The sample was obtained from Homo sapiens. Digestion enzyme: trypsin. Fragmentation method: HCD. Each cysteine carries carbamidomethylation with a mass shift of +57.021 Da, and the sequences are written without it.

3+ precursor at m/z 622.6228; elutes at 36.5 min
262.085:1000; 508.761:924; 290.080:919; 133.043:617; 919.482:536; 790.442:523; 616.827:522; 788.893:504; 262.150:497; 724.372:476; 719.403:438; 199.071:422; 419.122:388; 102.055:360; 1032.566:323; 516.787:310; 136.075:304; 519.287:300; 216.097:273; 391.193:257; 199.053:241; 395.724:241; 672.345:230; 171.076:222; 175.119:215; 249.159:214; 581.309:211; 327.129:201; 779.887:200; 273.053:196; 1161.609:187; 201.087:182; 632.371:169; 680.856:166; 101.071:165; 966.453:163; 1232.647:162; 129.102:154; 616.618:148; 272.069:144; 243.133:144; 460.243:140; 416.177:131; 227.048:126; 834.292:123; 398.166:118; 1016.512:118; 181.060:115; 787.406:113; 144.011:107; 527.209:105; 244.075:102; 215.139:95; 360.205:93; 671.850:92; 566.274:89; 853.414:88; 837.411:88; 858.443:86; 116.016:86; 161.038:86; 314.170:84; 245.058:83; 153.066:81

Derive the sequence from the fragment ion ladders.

The neutral mass is 1864.847 Da for the 3+ precursor at m/z 622.6228.

y ions, from the C-terminus, starting at water plus a proton (19.018):
y1 175.119: +156.101 = R
y2 262.150: +87.031 = S
y3 391.193: +129.043 = E
y4 519.287: +128.094 = K
y5 632.371: +113.084 = L/I
y6 719.403: +87.032 = S
y7 790.442: +71.039 = A
y8 919.482: +129.040 = E
y9 1032.566: +113.084 = L/I
y10 1161.609: +129.043 = E
y11 1232.647: +71.038 = A
Taking the last y ion from MH+ leaves 633.21 = an unassigned stretch

b series read N-terminus first; origin at a proton (1.007):
b2 290.080: +289.073 = a gap, perhaps C(+57.02) + E
b3 419.122: +129.042 = E
b? 834.292: +415.170 = an unassigned stretch

The complement of y 1232.647 lies 215.09 from b 419.122: a gap, perhaps N + T, or Q + S

These singly charged ions give only part of the sequence: (289.073 Da)E(215.09 Da)AELEASLKESR. Mass does not tell L from I, so L stands for either.

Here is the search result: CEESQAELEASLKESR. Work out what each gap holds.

- C[+57.0215]E: calculated 289.073, observed 289.073
- SQ: calculated 215.091, observed 215.09
The whole peptide comes to 1864.847 Da, against 1864.847 measured.

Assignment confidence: firm
Assigned peaks: 262.085 a2 | 290.080 b2 | 133.043 a1 | 919.482 y8 | 790.442 y7 | 616.827 y11++ | 788.893 y14++ | 262.150 y2 | 724.372 y13++ | 719.403 y6 | 419.122 b3 | 102.055 imm(E) | 1032.566 y9 | 516.787 y9++ | 519.287 y4 | 216.097 int. SQ | 391.193 y3 | 395.724 y7++ | 672.345 y12-NH3++ | 175.119 y1 | 581.309 y10++ | 779.887 y14-H2O++ | 1161.609 y10 | 201.087 int. AE | 632.371 y5 | 680.856 y12++ | 101.071 imm(Q) | 1232.647 y11 | 616.618 prec-H2O+++ | 272.069 b2-H2O | 243.133 int. EL | 460.243 y8++ | 416.177 int. ESQA | 834.292 b7 | 215.139 int. EL-CO | 360.205 y6++ | 671.850 y12-H2O++ | 853.414 y15++ | 314.170 int. AEL